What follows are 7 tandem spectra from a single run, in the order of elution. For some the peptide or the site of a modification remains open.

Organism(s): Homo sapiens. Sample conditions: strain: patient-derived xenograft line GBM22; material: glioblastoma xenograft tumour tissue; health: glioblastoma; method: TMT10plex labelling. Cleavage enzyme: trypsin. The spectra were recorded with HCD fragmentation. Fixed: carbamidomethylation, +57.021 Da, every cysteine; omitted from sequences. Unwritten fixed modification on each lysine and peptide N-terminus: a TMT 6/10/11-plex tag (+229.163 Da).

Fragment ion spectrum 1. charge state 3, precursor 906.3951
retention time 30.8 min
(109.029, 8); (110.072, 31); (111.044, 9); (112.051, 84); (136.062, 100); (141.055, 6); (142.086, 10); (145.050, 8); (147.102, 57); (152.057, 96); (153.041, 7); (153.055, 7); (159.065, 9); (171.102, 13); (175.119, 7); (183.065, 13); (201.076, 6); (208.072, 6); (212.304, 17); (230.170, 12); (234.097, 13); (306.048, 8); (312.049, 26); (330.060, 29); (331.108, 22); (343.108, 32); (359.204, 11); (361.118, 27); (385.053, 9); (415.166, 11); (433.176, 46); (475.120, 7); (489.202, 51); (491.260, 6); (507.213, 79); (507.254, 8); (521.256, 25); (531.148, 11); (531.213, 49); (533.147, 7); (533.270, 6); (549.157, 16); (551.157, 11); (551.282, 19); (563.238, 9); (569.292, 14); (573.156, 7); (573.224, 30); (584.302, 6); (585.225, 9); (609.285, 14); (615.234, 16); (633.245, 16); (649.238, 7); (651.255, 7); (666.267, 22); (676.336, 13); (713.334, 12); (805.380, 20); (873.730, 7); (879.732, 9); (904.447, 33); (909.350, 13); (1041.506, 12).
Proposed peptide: TTEDEVHICHNQDGYSY(ph)PSR (45%) or TTEDEVHICHNQDGY(ph)SYPSR (45%)
Peak labels (best match):
110.072  immonium H
171.102  y(3)-H2O²⁺
175.119  y(1)
230.170  cleaved tag
359.204  y(3)
521.256  b(7)²⁺
676.336  b(4)
805.380  b(5)
873.730  p-H3PO4³⁺
904.447  b(6)
909.350  y(7)
1041.506  b(7)

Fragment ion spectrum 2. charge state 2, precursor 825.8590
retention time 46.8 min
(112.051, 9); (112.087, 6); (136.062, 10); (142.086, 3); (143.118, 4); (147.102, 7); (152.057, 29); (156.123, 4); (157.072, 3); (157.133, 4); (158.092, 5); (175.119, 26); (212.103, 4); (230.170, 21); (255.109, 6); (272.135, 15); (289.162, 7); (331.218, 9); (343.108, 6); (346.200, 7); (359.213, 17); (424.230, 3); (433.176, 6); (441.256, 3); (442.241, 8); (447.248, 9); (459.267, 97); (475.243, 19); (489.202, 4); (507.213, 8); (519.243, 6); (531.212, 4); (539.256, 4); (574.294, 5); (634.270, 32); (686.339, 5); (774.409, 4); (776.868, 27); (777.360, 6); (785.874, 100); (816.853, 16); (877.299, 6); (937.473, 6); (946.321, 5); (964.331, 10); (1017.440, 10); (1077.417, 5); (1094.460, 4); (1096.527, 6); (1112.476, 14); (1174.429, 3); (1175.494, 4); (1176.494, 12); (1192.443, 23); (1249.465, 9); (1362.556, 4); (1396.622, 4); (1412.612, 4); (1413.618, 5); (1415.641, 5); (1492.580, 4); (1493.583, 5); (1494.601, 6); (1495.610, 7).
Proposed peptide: ECDY(ph)SIDGINR (99%)
Precursor error: +4.5 ppm
Peak labels:
112.087  immonium R-NH3
158.092  y(1)-NH3
175.119  y(1)
230.170  cleaved tag
272.135  y(2)-NH3
289.162  y(2)
331.218  a(1)
359.213  b(1)
441.256  y(4)-H2O
442.241  y(4)-NH3
459.267  y(4)
519.243  b(2)
574.294  y(5)
634.270  b(3)
774.409  y(7)
776.868  p-H3PO4²⁺
816.853  p-H2O²⁺
877.299  b(4)
946.321  b(5)-H2O
964.331  b(5)
1017.440  y(8)
1077.417  b(6)
1174.429  b(7)-H2O
1192.443  b(7)
1249.465  b(8)
1362.556  b(9)

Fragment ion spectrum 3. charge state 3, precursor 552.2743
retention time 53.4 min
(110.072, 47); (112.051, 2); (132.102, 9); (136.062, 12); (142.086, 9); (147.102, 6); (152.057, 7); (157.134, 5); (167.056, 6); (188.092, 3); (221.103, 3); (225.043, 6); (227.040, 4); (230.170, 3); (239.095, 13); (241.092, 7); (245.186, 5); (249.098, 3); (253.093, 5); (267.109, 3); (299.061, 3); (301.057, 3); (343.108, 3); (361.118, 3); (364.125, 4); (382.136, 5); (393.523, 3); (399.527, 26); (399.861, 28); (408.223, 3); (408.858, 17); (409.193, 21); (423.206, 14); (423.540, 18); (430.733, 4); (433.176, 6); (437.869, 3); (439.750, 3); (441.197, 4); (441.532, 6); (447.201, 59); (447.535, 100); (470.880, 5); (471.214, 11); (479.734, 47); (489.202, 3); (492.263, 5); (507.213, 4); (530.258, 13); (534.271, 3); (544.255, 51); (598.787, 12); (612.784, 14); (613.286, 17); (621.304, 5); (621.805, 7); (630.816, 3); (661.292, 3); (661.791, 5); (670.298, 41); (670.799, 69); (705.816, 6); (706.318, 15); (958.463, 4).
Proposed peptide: Y(ph)RTIDEHDAII (99%)
Precursor error: +2.7 ppm
Peak labels:
110.072  immonium H
132.102  y(1)
230.170  cleaved tag
245.186  y(2)
364.125  int(DEH-H2O)
382.136  int(DEH)
479.734  b(5)²⁺
544.255  b(6)²⁺
612.784  b(7)²⁺
613.286  b(7)²⁺ isotope
661.292  b(8)-H2O²⁺
670.298  b(8)²⁺
705.816  b(9)²⁺
958.463  b(5)

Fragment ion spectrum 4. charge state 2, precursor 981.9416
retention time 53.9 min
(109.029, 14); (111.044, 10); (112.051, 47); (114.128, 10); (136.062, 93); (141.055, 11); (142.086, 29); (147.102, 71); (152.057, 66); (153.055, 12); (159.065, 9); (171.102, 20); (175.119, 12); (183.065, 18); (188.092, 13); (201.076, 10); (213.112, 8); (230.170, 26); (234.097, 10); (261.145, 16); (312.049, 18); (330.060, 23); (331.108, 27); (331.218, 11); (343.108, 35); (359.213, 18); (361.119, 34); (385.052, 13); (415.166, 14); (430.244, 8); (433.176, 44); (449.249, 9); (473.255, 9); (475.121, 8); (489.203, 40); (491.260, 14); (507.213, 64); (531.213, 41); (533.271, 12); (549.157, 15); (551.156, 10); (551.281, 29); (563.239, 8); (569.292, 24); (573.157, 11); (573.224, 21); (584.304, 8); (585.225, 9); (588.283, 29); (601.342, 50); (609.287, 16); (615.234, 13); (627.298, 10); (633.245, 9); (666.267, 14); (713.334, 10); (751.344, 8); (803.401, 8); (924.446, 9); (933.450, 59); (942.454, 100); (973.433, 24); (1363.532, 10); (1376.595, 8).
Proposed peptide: ENDYES(ph)ISDLQQGR (60%) or ENDY(ph)ESISDLQQGR (30%)
Peak labels (best match):
175.119  y(1)
230.170  cleaved tag
331.218  a(1)
359.213  b(1)
473.255  b(2)
588.283  b(3)
601.342  y(5)
751.344  b(4)
803.401  y(7)

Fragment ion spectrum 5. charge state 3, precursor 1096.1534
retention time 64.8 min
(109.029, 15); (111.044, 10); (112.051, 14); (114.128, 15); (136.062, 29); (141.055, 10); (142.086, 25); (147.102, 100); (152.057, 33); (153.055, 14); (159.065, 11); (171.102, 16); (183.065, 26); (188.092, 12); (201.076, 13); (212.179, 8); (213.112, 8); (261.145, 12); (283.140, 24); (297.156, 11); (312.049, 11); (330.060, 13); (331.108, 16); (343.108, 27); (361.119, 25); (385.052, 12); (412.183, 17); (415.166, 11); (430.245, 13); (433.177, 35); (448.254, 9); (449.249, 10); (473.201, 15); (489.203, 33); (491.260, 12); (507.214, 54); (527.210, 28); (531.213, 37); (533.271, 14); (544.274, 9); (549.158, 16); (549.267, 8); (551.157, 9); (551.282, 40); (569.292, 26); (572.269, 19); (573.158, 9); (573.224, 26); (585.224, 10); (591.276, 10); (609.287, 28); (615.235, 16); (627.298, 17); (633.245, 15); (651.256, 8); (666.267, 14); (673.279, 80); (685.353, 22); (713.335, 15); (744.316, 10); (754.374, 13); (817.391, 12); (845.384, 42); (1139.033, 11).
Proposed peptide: Y(ph)VLCPS(ph)TTPSPAQPADRGSPAAPGQEDGA (25%) or Y(ph)VLCPSTT(ph)PSPAQPADRGSPAAPGQEDGA (25%) or Y(ph)VLCPST(ph)TPSPAQPADRGSPAAPGQEDGA (15%) or Y(ph)VLCPSTTPSPAQPADRGS(ph)PAAPGQEDGA (15%) or anything else (20%)
Peak labels (best match):
473.201  b(1)
544.274  a(2)
572.269  b(2)
673.279  y(7)
685.353  b(3)
744.316  y(8)
817.391  a(4)
845.384  b(4)
1139.033  b(19)-H3PO4²⁺

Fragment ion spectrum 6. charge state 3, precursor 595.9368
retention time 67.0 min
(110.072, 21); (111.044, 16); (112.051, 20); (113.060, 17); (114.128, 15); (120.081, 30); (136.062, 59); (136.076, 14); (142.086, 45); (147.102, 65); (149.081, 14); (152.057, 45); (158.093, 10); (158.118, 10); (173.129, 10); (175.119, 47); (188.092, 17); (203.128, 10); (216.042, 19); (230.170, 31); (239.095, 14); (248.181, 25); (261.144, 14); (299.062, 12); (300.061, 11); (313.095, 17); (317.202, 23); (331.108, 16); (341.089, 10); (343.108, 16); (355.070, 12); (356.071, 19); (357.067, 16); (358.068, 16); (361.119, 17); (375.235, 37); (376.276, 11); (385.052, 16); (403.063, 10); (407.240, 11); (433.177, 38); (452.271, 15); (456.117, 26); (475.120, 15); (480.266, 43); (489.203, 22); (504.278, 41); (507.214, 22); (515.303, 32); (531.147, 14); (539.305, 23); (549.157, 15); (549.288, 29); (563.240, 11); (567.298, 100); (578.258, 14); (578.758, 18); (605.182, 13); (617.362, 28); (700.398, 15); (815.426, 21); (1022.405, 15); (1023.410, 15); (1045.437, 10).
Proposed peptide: SYSPY(ph)DM(ox)LESIR (99%)
Precursor error: -0.5 ppm
Peak labels:
136.076  immonium Y
158.093  y(1)-NH3
175.119  y(1)
216.042  immonium Y(ph)
230.170  cleaved tag
317.202  b(1)
375.235  y(3)
452.271  a(2)
456.117  int(PY(ph)D)
480.266  b(2)
504.278  y(4)
539.305  a(3)
549.288  b(3)-H2O
567.298  b(3)
617.362  y(5)
700.398  y(6)-CH4SO
815.426  y(7)-CH4SO
1022.405  b(6)
1023.410  b(6) isotope

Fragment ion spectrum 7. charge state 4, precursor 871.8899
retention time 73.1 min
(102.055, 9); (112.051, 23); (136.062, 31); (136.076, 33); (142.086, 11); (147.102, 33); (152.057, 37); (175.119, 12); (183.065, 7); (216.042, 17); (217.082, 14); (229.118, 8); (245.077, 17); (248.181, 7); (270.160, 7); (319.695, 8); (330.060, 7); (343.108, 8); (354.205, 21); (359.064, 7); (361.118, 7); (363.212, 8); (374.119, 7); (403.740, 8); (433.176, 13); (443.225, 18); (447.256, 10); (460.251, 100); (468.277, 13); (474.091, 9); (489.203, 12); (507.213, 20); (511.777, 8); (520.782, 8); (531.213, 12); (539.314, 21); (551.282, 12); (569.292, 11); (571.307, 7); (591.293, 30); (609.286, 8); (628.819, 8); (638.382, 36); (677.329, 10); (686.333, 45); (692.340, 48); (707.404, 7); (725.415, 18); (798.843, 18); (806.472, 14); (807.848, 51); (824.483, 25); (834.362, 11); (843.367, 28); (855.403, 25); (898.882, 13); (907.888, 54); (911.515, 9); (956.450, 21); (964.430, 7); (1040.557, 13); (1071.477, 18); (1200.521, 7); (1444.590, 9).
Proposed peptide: THAVSVSETDDY(ph)AEIIDEEDTYTMPSTR (99%)
Precursor error: +5.4 ppm
Peak labels:
102.055  immonium E
136.076  immonium Y
175.119  y(1)
216.042  immonium Y(ph)
217.082  int(SE)
229.118  int(ID)
245.077  int(DE)
270.160  b(3)²⁺
319.695  b(4)²⁺
354.205  b(5)-H2O²⁺
359.064  int(DY(ph))
363.212  b(5)²⁺
374.119  int(DEE)
403.740  b(6)-H2O²⁺
443.225  y(4)-NH3
447.256  b(7)-H2O²⁺
460.251  y(4)
468.277  b(2)
474.091  int(DDY(ph))
511.777  b(8)-H2O²⁺
520.782  b(8)²⁺
539.314  b(3)
571.307  b(9)²⁺
591.293  y(5)
628.819  b(10)²⁺
638.382  b(4)
677.329  b(11)-H2O²⁺
686.333  b(11)²⁺
692.340  y(6)
707.404  b(5)-H2O
725.415  b(5)
798.843  b(12)-H2O²⁺
806.472  b(6)-H2O
807.848  b(12)²⁺
824.483  b(6)
834.362  b(13)-H2O²⁺
843.367  b(13)²⁺
855.403  y(7)
898.882  b(14)-H2O²⁺
907.888  b(14)²⁺
911.515  b(7)
956.450  y(8)
964.430  b(15)²⁺
1040.557  b(8)
1071.477  y(9)
1200.521  y(10)
1444.590  y(12)